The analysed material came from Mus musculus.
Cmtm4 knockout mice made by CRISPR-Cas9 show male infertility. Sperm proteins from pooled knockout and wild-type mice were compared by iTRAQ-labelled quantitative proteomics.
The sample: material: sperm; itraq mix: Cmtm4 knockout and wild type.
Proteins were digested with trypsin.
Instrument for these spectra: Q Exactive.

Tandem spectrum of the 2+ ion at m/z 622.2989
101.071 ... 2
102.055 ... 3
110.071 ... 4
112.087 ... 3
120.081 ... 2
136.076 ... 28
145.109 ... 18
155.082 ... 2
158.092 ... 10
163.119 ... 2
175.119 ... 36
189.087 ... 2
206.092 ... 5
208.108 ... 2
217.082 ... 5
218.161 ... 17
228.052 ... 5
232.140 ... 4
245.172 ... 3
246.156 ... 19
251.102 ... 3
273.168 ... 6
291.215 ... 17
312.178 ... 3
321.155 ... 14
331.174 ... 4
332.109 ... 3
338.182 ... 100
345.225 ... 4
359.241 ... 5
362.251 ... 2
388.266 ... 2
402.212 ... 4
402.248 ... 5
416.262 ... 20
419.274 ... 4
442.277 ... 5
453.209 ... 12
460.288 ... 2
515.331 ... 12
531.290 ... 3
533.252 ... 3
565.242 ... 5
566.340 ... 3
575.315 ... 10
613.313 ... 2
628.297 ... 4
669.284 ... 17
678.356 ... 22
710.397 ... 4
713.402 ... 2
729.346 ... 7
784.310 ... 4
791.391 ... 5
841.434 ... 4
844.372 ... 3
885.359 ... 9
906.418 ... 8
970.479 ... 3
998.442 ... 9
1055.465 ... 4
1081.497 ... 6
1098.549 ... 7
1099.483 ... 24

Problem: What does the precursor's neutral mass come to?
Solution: Multiplying (m/z − 1.00728) by 2 gives a neutral mass of 1242.583 Da.

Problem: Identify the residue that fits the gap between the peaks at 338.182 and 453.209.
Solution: Observed difference: 115.027. Matching residue: aspartate (D). Residue mass: 115.027.

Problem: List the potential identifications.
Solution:
1) [+144.1021]-TLTDTN[+0.9840]DYR - firm

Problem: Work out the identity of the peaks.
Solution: 112.087 (immonium R-NH3) | 136.076 (immonium Y) | 145.109 (whole tag) | 158.092 (y1-NH3) | 175.119 (y1) | 189.087 (TD-CO internal) | 217.082 (TD internal) | 218.161 (a1) | 246.156 (b1) | 321.155 (y2-NH3) | 332.109 (DTN[+0.9840] internal) | 338.182 (y2) | 359.241 (b2) | 442.277 (b3-H2O) | 453.209 (y3) | 460.288 (b3) | 575.315 (b4) | 669.284 (y5) | 784.310 (y6) | 791.391 (b6) | 885.359 (y7) | 906.418 (b7) | 998.442 (y8)

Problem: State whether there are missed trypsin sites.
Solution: There are none.

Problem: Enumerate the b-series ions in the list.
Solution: b1, b2, b3, b4, b6 and b7.

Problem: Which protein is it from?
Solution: Testis-specific expressed protein 55 (Tex55, A6X8Z9), residues 213 to 221.

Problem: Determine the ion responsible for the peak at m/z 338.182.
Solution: The ion observed at m/z 338.182 is y2. It represents the last 2 residues (YR), charge 1+.